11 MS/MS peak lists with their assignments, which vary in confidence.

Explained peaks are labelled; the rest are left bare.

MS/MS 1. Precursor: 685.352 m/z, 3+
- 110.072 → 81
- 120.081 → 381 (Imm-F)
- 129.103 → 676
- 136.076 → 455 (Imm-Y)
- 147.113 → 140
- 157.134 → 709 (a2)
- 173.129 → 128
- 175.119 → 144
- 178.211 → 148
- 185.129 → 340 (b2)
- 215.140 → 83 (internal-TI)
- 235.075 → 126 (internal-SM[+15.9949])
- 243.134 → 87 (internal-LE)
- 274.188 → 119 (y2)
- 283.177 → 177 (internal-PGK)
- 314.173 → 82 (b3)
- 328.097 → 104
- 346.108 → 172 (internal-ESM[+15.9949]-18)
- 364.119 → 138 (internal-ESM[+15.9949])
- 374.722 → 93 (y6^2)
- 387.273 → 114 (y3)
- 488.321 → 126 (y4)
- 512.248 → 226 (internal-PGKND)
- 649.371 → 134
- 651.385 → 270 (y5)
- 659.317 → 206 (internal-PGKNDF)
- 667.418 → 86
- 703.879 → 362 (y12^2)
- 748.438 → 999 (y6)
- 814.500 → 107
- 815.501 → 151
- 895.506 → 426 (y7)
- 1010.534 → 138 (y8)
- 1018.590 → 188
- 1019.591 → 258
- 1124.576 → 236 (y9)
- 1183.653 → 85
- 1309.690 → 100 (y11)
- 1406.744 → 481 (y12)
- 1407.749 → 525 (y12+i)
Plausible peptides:
1. ALESM[+15.9949]VPGKNDFPYTIRV selected as M+1 [99%]
Bonds covered: 12 of 17

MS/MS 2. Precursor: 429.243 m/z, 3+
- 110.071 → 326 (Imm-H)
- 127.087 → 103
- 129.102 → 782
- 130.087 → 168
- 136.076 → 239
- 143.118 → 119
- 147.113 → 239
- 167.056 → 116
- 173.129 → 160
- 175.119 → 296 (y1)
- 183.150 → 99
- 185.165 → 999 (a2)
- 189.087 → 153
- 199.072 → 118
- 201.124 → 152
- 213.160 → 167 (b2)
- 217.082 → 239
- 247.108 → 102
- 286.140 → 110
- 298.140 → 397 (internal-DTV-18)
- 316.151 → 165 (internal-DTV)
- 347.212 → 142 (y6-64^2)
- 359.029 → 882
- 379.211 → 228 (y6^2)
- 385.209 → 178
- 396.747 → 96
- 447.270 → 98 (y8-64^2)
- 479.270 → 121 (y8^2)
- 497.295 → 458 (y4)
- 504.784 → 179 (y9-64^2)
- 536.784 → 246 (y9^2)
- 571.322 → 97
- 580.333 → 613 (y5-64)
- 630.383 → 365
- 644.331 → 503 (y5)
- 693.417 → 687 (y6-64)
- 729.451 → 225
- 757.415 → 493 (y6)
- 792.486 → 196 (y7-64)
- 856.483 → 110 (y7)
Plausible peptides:
1. VIDTVIM[+15.9949]GHKR selected as M+1 [99%]
Bonds covered: 7 of 10

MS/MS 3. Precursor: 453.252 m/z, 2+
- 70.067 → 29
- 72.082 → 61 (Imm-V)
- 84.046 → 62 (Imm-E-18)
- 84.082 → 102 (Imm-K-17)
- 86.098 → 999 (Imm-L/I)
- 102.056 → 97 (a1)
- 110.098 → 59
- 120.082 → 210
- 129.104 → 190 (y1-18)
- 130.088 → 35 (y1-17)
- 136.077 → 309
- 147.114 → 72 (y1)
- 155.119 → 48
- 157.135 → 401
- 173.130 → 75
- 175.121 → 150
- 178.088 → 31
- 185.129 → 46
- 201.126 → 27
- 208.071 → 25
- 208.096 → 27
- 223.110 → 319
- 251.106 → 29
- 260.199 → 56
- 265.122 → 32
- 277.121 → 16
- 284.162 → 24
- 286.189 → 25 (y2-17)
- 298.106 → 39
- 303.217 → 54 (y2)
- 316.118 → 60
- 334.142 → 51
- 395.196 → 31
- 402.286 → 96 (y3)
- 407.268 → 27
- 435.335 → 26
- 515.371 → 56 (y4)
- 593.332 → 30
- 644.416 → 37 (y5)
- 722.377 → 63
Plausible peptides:
1. [+42.0106]-SEEIVRK selected as M+3 [99%]
Bonds covered: 5 of 6

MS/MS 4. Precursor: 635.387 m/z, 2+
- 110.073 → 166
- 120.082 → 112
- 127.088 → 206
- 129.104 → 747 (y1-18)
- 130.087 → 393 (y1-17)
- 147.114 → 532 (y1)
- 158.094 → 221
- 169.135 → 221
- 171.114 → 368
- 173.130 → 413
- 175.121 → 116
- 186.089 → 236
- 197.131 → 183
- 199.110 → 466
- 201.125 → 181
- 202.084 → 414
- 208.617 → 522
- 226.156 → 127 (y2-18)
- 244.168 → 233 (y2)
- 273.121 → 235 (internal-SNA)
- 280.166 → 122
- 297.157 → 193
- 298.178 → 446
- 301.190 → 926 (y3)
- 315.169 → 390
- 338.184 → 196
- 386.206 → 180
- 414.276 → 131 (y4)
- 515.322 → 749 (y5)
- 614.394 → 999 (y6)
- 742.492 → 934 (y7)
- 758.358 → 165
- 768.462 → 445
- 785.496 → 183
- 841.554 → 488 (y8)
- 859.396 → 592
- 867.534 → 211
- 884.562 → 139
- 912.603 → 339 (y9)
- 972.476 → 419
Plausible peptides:
1. [+42.0106]-LSNAVKVTLGPK selected as M+1 [80%]
2. [+42.0106]-LSN[+0.9840]AVKVTLGPK [15%]
Either deamidation, or the instrument picked a heavier isotope.

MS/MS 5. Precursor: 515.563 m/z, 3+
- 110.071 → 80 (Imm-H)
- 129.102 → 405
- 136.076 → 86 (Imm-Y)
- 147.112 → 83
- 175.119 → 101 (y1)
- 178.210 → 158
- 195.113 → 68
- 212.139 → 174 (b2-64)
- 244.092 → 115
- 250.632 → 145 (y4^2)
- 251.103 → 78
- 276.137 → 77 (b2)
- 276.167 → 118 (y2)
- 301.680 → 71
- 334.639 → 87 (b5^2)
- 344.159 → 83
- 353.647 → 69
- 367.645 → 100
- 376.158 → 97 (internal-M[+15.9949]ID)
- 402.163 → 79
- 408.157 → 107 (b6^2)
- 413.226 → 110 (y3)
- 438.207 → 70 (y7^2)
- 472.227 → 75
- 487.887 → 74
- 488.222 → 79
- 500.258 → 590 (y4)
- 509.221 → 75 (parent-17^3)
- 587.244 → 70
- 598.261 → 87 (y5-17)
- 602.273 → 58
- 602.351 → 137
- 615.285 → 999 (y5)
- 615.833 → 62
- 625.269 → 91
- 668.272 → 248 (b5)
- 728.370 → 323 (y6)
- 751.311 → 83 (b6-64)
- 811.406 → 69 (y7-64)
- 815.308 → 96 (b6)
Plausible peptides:
1. M[+15.9949]KDYNM[+15.9949]IDSHTR selected as M+2 [99%]
Bonds covered: 8 of 11

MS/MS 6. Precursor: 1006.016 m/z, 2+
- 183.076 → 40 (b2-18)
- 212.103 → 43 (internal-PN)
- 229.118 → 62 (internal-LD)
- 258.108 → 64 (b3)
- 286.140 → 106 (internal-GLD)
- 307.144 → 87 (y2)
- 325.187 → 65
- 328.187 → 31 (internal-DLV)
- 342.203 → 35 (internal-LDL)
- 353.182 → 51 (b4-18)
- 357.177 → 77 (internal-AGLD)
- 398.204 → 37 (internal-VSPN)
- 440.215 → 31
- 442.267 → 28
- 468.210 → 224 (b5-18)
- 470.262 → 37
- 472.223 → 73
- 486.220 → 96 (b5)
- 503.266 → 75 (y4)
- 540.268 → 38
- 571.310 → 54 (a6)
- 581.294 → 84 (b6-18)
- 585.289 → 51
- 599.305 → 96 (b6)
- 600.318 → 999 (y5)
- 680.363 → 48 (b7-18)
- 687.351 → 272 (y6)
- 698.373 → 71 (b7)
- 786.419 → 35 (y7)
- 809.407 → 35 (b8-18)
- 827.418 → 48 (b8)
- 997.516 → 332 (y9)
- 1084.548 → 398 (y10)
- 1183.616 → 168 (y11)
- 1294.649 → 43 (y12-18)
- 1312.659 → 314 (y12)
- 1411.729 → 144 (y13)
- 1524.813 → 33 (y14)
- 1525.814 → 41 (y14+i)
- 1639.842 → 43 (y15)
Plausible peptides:
1. EAGLDLVEVSPNVSPPVC[+57.0215]K selected as M+1 [99%]
Bonds covered: 13 of 18

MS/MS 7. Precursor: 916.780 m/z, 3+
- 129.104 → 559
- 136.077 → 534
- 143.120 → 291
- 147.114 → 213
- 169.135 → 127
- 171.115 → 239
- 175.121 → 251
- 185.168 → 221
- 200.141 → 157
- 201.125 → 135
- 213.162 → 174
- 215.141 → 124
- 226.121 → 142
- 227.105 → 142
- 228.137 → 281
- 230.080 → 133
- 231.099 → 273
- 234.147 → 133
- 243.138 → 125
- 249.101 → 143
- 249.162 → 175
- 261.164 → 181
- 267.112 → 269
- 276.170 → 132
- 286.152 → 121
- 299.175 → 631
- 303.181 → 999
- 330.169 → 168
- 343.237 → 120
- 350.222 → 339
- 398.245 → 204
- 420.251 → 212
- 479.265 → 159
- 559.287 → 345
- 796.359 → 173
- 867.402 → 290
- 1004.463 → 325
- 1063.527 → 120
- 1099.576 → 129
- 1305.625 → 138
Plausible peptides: none found

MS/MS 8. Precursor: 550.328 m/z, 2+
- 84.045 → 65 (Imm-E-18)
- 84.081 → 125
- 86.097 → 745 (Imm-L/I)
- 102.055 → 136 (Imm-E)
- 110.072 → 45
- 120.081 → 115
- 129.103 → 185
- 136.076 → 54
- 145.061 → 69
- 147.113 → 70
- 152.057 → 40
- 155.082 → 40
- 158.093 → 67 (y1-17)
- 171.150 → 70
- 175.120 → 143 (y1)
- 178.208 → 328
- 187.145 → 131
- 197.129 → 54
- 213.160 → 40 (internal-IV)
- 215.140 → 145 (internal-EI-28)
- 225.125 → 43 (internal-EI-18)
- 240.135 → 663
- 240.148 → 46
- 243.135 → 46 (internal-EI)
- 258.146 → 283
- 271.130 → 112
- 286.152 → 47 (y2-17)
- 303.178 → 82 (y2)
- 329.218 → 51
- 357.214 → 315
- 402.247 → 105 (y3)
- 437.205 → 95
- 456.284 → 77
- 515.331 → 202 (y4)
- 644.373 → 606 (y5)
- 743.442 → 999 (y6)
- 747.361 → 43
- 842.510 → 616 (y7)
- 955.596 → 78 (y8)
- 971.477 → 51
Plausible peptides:
1. [+42.0106]-TIVVEIVQR selected as M+1 [90%]
Bonds covered: 8 of 8

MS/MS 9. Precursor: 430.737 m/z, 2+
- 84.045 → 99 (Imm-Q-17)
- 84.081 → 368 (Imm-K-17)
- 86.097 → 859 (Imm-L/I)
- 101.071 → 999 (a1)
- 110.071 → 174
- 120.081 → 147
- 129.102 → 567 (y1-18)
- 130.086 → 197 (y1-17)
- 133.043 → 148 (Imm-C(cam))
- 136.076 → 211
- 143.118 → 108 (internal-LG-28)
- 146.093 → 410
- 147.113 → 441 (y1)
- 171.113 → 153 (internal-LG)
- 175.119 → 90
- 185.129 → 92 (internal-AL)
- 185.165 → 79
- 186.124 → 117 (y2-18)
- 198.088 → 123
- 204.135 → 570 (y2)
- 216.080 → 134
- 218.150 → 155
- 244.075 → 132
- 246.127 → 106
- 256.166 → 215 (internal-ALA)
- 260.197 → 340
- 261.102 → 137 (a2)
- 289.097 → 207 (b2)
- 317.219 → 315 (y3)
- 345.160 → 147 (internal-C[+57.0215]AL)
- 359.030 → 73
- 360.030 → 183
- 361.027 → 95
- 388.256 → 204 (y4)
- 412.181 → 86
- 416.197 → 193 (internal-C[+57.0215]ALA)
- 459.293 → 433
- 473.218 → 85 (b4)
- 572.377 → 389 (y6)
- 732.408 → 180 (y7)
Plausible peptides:
1. QC[+57.0215]ALALGK [98%]
Bonds covered: 6 of 7

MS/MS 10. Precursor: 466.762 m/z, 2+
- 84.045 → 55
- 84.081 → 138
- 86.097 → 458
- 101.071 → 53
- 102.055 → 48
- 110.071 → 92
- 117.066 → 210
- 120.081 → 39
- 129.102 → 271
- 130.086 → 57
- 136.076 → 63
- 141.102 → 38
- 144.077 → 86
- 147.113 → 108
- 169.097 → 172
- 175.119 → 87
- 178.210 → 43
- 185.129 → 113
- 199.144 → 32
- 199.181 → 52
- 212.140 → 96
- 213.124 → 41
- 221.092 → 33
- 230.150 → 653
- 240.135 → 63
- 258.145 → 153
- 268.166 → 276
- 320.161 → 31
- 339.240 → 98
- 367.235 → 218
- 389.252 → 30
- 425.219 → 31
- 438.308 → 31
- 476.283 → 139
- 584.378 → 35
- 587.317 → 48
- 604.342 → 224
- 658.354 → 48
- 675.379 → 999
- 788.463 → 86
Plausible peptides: none found

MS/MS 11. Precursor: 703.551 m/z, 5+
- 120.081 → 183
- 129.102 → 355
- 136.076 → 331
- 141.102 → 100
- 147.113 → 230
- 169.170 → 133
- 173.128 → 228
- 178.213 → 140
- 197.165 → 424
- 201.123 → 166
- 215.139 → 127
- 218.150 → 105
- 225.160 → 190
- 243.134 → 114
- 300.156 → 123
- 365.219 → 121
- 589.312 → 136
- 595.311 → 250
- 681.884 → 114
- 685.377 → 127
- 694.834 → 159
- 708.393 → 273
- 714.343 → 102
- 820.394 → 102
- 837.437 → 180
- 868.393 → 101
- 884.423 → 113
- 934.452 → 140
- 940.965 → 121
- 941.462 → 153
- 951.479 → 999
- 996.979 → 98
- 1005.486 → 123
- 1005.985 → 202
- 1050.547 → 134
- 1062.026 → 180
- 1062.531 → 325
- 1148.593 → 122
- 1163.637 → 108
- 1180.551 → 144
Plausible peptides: none found

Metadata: Sample source (organism): Borreliella burgdorferi.